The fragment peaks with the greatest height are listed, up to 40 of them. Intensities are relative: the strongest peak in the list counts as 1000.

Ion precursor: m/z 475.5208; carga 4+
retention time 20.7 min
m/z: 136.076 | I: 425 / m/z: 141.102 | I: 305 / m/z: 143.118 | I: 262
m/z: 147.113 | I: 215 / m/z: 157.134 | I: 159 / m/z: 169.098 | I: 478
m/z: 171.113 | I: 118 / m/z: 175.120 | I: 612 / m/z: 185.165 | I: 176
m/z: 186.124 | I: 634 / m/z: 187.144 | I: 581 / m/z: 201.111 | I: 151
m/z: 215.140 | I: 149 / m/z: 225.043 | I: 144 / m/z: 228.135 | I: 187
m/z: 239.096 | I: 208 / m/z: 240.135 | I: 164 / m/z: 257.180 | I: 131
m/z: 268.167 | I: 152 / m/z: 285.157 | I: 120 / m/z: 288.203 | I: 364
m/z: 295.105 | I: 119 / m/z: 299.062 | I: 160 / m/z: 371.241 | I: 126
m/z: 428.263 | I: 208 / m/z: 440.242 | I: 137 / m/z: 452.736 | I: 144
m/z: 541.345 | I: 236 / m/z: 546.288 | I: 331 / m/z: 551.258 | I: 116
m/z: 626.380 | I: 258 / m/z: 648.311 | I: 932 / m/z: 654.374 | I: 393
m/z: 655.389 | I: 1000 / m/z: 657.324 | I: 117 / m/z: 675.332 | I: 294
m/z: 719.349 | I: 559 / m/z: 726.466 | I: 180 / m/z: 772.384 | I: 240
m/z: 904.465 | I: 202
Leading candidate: LRGTLNVAAVK[+57.0215]APGFGDR
Reliability: 40%
Lower-ranked matches: something else, 60%
Assignments: 655.39 = b6+, 648.31 = y6+, 175.12 = y1+, 719.35 = y7+, 626.38 = b12++, 541.35 = b5+, 428.26 = b4+, 904.47 = y8+, 452.74 = y8++, 285.16 = internal NVA, 551.26 = y5+

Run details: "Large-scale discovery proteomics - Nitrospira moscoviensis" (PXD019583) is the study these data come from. The sample material stems from Nitrospira moscoviensis. Sample conditions: strain: M-1; genome: NZ_CP011801.1; material: cells; medium: NOB mineral salts medium with nitrite; setting: membrane bioreactor, steady state; extract: membrane protein fraction (DDM solubilised). enzyme=trypsin. Instrument for these spectra: Q Exactive.